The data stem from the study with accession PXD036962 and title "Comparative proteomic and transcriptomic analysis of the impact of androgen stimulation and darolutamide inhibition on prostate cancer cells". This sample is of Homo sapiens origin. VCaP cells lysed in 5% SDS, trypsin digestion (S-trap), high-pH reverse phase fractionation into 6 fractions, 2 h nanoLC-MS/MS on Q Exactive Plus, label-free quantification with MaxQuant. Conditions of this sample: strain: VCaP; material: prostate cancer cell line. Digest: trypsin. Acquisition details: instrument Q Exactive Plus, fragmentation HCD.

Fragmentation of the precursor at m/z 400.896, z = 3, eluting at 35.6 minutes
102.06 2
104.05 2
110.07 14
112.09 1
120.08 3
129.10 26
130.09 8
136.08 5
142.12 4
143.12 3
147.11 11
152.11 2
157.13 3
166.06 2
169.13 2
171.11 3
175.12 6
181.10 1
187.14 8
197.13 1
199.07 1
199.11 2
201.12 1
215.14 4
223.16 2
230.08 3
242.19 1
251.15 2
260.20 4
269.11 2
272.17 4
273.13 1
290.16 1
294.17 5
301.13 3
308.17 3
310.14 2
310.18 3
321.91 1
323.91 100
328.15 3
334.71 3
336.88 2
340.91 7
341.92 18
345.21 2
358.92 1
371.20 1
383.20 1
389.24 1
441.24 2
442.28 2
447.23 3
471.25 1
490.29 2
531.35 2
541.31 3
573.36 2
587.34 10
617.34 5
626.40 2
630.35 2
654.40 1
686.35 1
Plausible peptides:
* LKDNLGIHYK: 0.99
PTMs: none; Theoretical neutral mass: 1199.6663 Da; Bond coverage: 5 of 9; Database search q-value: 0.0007; Order not fixed by the main ion series: L1-K2, D3-L5, G6-I7
Annotated peaks:
- y1, 147.11
- y2, 310.18
- y3, 447.23
- y5, 617.34
- b2, 242.19
- y1-H2O, 129.10
- y1-NH3, 130.09
- H immonium, 110.07
- Y immonium, 136.08